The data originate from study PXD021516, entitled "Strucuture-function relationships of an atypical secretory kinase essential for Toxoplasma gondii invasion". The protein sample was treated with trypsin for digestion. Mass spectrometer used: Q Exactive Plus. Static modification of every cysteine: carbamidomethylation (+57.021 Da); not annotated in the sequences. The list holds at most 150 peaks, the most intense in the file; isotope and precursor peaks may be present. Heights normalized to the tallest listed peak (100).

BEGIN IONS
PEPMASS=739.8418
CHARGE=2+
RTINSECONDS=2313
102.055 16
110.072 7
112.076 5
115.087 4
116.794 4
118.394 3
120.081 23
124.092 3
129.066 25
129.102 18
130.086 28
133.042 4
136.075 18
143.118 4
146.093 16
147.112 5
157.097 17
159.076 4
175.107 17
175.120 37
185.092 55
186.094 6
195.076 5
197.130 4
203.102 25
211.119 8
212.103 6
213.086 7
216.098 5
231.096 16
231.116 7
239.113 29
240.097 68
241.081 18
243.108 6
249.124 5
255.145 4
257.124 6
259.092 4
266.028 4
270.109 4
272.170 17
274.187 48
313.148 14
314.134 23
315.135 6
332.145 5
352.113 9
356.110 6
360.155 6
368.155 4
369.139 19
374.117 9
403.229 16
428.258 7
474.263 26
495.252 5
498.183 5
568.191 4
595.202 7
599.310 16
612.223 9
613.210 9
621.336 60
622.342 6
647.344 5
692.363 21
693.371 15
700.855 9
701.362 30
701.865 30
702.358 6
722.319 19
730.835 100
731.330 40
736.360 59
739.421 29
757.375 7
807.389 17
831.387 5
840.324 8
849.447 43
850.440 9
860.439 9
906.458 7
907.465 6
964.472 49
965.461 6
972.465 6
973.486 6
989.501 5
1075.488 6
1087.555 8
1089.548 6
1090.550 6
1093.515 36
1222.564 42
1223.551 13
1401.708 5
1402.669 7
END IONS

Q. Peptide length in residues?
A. It contains 12 residues.

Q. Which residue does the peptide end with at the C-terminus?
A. It is arginine (R).

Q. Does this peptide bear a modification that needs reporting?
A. Modifications to report: none.

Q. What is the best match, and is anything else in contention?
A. QQEEDLDFAEVR (confidence 0.99)

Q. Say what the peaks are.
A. 730.835 -> parent-H2O²⁺, 240.097 -> b2-NH3, 621.336 -> y5, 736.360 -> y6, 964.472 -> y8, 274.187 -> y2, 849.447 -> y7, 1222.564 -> y10, 175.120 -> y1, 1093.515 -> y9, 239.113 -> b2-H2O, 474.263 -> y4, 120.081 -> imm. F, 369.139 -> b3-NH3, 241.081 -> int EE-H2O, 102.055 -> imm. E, 231.096 -> int EE-CO, 403.229 -> y3, 612.223 -> b5-H2O, 613.210 -> b5-NH3, 374.117 -> int EED, 356.110 -> int EED-H2O, 257.124 -> b2, 622.342 -> y5 M+1, 498.183 -> b4-NH3, 368.155 -> b3-H2O, 259.092 -> int EE

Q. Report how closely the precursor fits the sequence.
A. The error is +0.4 ppm relative to the theoretical m/z of 739.8415.

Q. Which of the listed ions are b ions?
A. b2.

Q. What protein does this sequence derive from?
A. Uncharacterized protein (TGGT1_315270, A0A125YNA2), residues 172 to 183.

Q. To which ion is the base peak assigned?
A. The signal at m/z 730.835 is annotated parent-H2O²⁺: the whole peptide after loss of water.